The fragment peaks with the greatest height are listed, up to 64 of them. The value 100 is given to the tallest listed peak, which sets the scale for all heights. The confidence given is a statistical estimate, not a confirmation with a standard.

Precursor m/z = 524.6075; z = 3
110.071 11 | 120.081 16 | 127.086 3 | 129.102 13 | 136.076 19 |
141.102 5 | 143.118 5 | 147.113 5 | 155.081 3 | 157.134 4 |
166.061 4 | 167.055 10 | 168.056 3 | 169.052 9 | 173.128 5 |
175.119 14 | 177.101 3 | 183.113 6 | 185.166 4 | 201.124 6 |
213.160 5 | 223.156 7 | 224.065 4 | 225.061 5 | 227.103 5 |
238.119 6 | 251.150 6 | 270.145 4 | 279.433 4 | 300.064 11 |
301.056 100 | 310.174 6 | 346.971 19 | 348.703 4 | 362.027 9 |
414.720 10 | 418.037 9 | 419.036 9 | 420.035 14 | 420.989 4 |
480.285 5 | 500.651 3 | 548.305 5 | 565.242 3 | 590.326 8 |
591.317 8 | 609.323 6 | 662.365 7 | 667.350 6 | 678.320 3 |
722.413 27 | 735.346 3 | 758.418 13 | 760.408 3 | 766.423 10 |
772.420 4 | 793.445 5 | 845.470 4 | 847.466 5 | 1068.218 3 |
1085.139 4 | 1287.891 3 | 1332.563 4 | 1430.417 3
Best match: IHPESNTALEGLYK (almost certain)
Elemental formula: C70H110N18O23; Error: +1.0 ppm; Precursor neutral mass: 1570.801 Da; Residues the ladder does not order: I1-H2, P3-N6, G11-L12
Fragment matches: {"147.113": "y1", "310.174": "y2", "480.285": "y4", "609.323": "y5", "722.413": "y6", "793.445": "y7", "251.150": "b2", "678.320": "b6", "129.102": "y1-H2O", "591.317": "y5-H2O", "223.156": "a2", "110.071": "imm H", "136.076": "imm Y"}

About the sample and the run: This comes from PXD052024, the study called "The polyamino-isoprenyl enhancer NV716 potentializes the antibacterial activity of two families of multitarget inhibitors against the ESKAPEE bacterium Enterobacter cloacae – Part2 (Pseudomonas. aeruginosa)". The sample derives from Pseudomonas aeruginosa BWHPSA046. Experimental condition: strain: PAO1; material: total cell lysate; extract: streptavidin enrichment of desthiobiotin-clicked proteins. Peptides were generated by digestion with trypsin. The measurements were made on Q Exactive Plus. Processing: isotope clusters collapsed and converted to charge 1; other peaks left as measured.